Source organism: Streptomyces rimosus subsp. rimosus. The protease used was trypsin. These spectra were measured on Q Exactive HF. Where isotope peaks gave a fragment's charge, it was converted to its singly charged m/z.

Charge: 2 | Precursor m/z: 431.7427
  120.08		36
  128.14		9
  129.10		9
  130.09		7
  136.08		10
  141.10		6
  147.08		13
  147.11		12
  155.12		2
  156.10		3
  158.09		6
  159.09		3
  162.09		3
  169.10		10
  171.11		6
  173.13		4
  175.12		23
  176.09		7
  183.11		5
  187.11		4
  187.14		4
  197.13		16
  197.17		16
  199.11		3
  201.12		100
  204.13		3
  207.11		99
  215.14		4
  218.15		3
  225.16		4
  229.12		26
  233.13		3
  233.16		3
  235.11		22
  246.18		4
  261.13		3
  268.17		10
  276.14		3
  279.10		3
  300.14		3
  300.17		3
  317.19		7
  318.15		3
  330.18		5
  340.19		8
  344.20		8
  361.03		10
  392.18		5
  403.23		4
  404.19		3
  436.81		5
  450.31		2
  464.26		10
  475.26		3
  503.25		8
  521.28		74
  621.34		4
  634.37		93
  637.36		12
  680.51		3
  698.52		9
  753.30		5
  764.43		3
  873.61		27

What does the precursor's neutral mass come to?
(m/z − 1.00728) × 2 = 861.471 Da.

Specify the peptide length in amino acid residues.
Its length is 8 residues.

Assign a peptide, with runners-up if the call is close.
DILGFAAR (99%)

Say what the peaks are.
120.08 -> immonium F, 158.09 -> y1-NH3, 171.11 -> int. LG, 175.12 -> y1, 201.12 -> a2, 229.12 -> b2, 276.14 -> int. GFA, 300.17 -> y3-NH3, 464.26 -> y4, 521.28 -> y5, 634.37 -> y6

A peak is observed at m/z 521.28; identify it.
m/z 521.28 represents y5, namely the last 5 residues (GFAAR), charge 1+.

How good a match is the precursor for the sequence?
The calculated m/z comes out at 431.7427, for an error of 0.0 ppm.

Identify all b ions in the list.
b2.

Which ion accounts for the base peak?
m/z 201.12, ion a2, the first 2 residues (DI), charge 1+, minus CO.